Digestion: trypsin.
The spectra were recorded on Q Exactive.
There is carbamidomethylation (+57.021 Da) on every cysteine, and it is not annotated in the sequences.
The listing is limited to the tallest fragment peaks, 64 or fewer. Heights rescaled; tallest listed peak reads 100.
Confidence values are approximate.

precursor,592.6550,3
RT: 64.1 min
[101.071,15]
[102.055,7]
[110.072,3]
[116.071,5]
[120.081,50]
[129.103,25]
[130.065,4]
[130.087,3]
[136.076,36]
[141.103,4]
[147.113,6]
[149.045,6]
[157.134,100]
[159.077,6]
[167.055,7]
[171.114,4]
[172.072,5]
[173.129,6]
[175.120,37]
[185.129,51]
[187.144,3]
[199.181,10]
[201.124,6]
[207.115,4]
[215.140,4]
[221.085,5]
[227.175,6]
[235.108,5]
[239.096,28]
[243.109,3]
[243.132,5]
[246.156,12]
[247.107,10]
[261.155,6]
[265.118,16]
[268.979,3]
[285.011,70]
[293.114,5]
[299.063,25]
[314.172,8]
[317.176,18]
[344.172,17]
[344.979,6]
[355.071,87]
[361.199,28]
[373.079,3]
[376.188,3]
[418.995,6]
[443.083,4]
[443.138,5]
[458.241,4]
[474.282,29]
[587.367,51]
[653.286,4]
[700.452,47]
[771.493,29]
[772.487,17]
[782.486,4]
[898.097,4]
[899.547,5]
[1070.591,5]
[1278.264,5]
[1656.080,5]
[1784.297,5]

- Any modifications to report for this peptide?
  Modifications to report: none.

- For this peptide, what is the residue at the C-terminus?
  It is arginine (R).

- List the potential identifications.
  AIEYASAGNQALLIWR
Confidence: 99%

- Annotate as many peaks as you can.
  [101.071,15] immonium Q
[102.055,7] immonium E
[110.072,3] ?
[116.071,5] ?
[120.081,50] ?
[129.103,25] ?
[130.065,4] ?
[130.087,3] ?
[136.076,36] immonium Y
[141.103,4] ?
[147.113,6] ?
[149.045,6] ?
[157.134,100] a2
[159.077,6] internal AS
[167.055,7] ?
[171.114,4] ?
[172.072,5] internal GN
[173.129,6] ?
[175.120,37] y1
[185.129,51] b2
[187.144,3] ?
[199.181,10] internal LL-CO
[201.124,6] ?
[207.115,4] internal YA-CO
[215.140,4] internal IE-CO
[221.085,5] ?
[227.175,6] internal LL
[235.108,5] internal YA
[239.096,28] ?
[243.109,3] internal NQ
[243.132,5] internal IE
[246.156,12] ?
[247.107,10] ?
[261.155,6] ?
[265.118,16] internal EY-CO
[268.979,3] ?
[285.011,70] ?
[293.114,5] internal EY
[299.063,25] ?
[314.172,8] b3
[317.176,18] ?
[344.172,17] y2-NH3
[344.979,6] ?
[355.071,87] ?
[361.199,28] y2
[373.079,3] ?
[376.188,3] ?
[418.995,6] ?
[443.083,4] ?
[443.138,5] ?
[458.241,4] ?
[474.282,29] y3
[587.367,51] y4
[653.286,4] ?
[700.452,47] y5
[771.493,29] y6
[772.487,17] ?
[782.486,4] ?
[898.097,4] ?
[899.547,5] y7
[1070.591,5] ?
[1278.264,5] ?
[1656.080,5] ?
[1784.297,5] ?

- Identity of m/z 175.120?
  The m/z 175.120 peak is y1, meaning the last residue (R), charge 1+.

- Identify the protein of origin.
  SpoIIE family protein phosphatase (FUT82_07455, A0A0B7GYD6, Treponema phagedenis), residues 433 to 448.

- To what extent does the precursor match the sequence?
  By calculation the m/z is 592.6528, which means an error of +3.7 ppm.

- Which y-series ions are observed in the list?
  y1, y2, y3, y4, y5, y6 and y7.